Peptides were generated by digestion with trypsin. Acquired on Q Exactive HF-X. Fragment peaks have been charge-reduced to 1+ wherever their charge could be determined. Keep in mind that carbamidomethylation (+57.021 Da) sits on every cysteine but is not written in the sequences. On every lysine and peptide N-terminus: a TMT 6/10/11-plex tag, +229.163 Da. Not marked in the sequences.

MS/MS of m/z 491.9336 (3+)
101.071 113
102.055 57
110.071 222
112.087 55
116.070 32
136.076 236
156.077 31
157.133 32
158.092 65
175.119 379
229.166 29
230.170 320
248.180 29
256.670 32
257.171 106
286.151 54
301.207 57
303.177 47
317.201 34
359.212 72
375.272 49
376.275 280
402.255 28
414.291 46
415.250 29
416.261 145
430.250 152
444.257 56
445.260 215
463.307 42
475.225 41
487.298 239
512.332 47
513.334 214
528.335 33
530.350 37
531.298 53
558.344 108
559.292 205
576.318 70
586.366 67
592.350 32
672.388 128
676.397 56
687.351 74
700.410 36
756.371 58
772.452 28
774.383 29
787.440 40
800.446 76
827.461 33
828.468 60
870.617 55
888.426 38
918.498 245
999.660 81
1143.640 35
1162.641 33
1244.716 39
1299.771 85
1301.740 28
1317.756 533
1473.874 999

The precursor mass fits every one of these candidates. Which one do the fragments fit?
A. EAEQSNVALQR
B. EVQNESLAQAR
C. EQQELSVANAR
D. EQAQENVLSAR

A, that is, EAEQSNVALQR. b and y ions with a match: 13 for A, 4 for B, 2 for C and 2 for D.

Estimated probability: 99%
Peak assignments:
- Imm-Q, 101.07
- Imm-E, 102.06
- Imm-R-NH3, 112.09
- y1-NH3, 158.09
- y1, 175.12
- cleaved tag, 230.17
- y2-NH3, 286.15
- y2, 303.18
- b1, 359.21
- a2, 402.26
- y3, 416.26
- b2, 430.25
- y4, 487.30
- a3, 531.30
- b3, 559.29
- y5, 586.37
- b4, 687.35
- y6, 700.41
- b5-H2O, 756.37
- b5, 774.38
- y7, 787.44
- b6, 888.43